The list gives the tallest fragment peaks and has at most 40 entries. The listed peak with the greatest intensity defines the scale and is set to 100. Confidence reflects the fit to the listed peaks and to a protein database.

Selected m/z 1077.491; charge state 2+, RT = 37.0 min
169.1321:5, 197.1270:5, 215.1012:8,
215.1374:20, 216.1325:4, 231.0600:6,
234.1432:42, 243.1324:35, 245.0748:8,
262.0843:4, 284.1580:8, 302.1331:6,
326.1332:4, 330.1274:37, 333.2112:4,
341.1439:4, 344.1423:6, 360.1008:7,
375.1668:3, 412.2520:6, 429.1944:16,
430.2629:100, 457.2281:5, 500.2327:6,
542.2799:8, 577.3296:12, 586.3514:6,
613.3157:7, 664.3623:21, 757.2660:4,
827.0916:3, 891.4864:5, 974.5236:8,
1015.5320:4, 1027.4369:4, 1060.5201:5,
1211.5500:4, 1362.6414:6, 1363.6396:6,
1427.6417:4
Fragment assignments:
  234.1432 y2 +SK
  333.2112 y3 +V
  430.2629 y4 +P
  577.3296 y5 +F
  664.3623 y6 +S
  891.4864 y8 +NI
  243.1324 b2 +IE
  457.2281 b4 +VD
  216.1325 y2-18
  412.2520 y4-18
  974.5236 y9-64
  215.1374 a2
  169.1321 int PV-28
  197.1270 int PV
  215.1012 int VD
  231.0600 int DD
  245.0748 int DE
  262.0843 int M[+15.9949]N
  284.1580 int PVS
  326.1332 int EVD-18
  344.1423 int EVD
  360.1008 int DED
  375.1668 int M[+15.9949]NI
Leading candidate: IEVDEDDNSVM[+15.9949]NISFPVSK (90%)
Formula: C91H144N22O36S
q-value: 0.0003
Protein: Probable ATP-binding protein YbiT (Fjoh_1860, A5FIR9)
Location: 303-321
Protein's organism: Flavobacterium johnsoniae

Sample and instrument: The analysed material came from Flavobacterium johnsoniae UW101. Conditions of this sample: strain: UW101; material: soluble fraction; extract: SDS-PAGE gel bands, trypsin digest. The protease here was trypsin. Acquisition was done on Orbitrap Fusion Lumos.